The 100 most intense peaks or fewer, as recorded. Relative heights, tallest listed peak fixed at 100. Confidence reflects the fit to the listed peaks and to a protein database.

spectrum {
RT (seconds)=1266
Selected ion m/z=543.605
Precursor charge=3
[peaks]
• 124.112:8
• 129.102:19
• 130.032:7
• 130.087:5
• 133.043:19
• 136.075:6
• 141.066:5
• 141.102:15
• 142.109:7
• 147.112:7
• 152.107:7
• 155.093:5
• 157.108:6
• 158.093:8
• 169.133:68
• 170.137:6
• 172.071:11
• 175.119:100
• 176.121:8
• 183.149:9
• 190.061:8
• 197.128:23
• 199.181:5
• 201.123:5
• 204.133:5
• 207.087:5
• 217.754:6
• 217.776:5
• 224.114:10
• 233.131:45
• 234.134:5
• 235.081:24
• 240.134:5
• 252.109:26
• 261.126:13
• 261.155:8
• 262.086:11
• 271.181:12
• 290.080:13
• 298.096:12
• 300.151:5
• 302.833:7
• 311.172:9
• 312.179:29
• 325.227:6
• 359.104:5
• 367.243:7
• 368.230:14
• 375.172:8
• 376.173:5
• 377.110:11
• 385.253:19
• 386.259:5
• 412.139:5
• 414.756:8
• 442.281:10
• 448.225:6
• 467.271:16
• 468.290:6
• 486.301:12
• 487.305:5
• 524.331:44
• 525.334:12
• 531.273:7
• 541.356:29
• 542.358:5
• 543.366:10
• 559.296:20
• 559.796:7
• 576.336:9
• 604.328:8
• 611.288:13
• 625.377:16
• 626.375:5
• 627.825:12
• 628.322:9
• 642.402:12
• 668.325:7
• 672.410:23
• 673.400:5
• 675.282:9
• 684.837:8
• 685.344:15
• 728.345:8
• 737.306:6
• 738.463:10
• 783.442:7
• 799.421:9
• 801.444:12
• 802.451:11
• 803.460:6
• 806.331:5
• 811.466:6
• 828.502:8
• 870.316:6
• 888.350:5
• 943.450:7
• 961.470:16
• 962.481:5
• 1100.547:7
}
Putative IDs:
1. M(ox)LNHC(cam)ESVTPLRR [confident]
Elemental formula: C66H113N23O21S2; Explained intensity: 43%; Bond coverage: 8 of 12; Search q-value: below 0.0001; Protein match: Enoyl-[acyl-carrier-protein] reductase [NADH] (fabI, B4EWL3); Position in protein: 206-218; Organism: Proteus mirabilis; Neutral mass: 1627.793 Da; Order taken from the database: M1-L2, C5-E6, P10-R12
Ion assignments: 175.119 y1, 233.131 a2, 524.331 y4-NH3, 541.356 y4, 197.128 b2-CH4SO, 559.296 y9 2+, 133.043 immonium C(cam), 625.377 y5-NH3, 261.126 b2, 525.334 y4-NH3 M+1, 642.402 y5, 271.181 y4 2+, 627.825 y10 2+, 377.110 int C(cam)ES, 311.172 b3-CH4SO, 628.322 y10 2+ M+1, 414.756 y7 2+, 828.502 y7, 684.837 y11 2+, 375.172 b3, 176.121 y1 M+1, 158.093 y1-NH3, 367.243 int PLR, 559.796 y9 2+ M+1, 1100.547 y9-NH3, 870.316 b7-H2O, 157.108 y1-H2O, 737.306 b6-CH4SO, 468.290 int TPLR, 811.466 y7-NH3, 626.375 y5-NH3 M+1, 542.358 y4 M+1, 412.139 int NHC(cam), 888.350 b7, 359.104 int C(cam)ES-H2O, 234.134 a2 M+1

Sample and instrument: Species listed for the study: Candida albicans and Proteus mirabilis HI4320. Conditions of this sample: strain: HI4320; medium: KBM cell culture medium; treatment: none (unconditioned medium); time: 5 h. Enzymatic digestion was performed using trypsin. The mass spectrometer used for acquisition was Q Exactive HF.